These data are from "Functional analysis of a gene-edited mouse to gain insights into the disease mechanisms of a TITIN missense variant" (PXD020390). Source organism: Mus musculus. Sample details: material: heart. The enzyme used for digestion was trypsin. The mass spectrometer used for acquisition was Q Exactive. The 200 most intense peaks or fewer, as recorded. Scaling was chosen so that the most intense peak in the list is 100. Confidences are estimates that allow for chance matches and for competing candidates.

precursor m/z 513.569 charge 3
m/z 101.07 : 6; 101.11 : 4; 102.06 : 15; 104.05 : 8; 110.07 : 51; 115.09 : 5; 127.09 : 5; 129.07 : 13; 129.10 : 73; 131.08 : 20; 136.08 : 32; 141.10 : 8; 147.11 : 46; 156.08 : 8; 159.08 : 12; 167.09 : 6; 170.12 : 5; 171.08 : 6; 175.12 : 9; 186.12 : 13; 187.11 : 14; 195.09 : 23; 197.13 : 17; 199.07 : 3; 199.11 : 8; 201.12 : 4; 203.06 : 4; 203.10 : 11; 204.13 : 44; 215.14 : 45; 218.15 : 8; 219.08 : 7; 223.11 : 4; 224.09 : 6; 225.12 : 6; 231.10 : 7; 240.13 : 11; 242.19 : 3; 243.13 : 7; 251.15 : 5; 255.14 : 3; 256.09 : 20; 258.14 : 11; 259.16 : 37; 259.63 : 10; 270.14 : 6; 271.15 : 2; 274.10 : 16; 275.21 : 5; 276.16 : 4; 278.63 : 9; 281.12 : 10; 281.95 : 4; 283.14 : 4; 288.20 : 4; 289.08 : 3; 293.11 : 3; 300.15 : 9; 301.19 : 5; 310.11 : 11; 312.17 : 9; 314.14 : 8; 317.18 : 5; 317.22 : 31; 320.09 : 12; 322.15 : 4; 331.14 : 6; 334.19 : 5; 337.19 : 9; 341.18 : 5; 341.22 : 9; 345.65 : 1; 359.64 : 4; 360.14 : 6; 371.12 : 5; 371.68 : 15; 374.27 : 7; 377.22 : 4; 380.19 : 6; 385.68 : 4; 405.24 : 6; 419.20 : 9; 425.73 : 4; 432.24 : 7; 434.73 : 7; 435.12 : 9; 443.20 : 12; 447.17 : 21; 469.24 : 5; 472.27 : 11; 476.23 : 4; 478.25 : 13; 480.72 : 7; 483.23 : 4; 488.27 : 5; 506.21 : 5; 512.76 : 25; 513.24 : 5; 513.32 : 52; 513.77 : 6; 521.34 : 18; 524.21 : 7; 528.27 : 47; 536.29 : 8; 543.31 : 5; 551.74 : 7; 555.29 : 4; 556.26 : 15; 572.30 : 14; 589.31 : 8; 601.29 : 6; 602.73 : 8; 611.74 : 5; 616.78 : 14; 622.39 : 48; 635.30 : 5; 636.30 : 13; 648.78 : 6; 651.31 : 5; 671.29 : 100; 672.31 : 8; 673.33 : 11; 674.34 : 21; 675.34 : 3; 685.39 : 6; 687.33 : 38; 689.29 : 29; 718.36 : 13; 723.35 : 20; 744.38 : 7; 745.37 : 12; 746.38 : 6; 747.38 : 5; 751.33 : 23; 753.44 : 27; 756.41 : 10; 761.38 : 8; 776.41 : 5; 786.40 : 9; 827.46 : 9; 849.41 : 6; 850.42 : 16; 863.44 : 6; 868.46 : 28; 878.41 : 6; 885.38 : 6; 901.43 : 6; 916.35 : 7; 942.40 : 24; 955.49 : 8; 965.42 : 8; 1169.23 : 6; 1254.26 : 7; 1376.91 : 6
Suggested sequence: EIHGHDVDGM(+15.99)DLGK (confidence 99%)
Molecular formula: C63H99N19O24S | Monoisotopic mass: 1537.6831 Da | Matched intensity: 42% | Bond coverage: 11 of 13 | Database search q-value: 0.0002 | Organism: Mus musculus | Order taken from the database: E1-I2, G9-M10
Fragment ions: 101.11 [imm(K)], 102.06 [a1], 104.05 [imm(M)], 110.07 [imm(H)], 129.10 [y1-H2O], 147.11 [y1], 186.12 [y2-H2O], 187.11 [y2-NH3], 204.13 [y2], 215.14 [a2], 225.12 [b2-H2O], 243.13 [b2], 278.63 [b5-H2O^2], 310.11 [internal GHD], 317.22 [y3], 320.09 [internal DGM(+15.99)], 380.19 [b3], 385.68 [b7-H2O^2], 419.20 [b4-H2O], 432.24 [y4], 435.12 [internal DGM(+15.99)D], 443.20 [b8-H2O^2], 447.17 [internal HGHD], 551.74 [y10^2], 556.26 [b5-H2O], 572.30 [y6-CH4SO], 602.73 [b11-H2O^2], 611.74 [b11^2], 616.78 [y12-CH4SO^2], 636.30 [y6], 648.78 [y12^2], 671.29 [b6-H2O], 687.33 [y7-CH4SO], 689.29 [b6], 751.33 [y7], 786.40 [y8-CH4SO], 885.38 [b8-H2O], 901.43 [y9-CH4SO], 942.40 [b9-H2O], 965.42 [y9]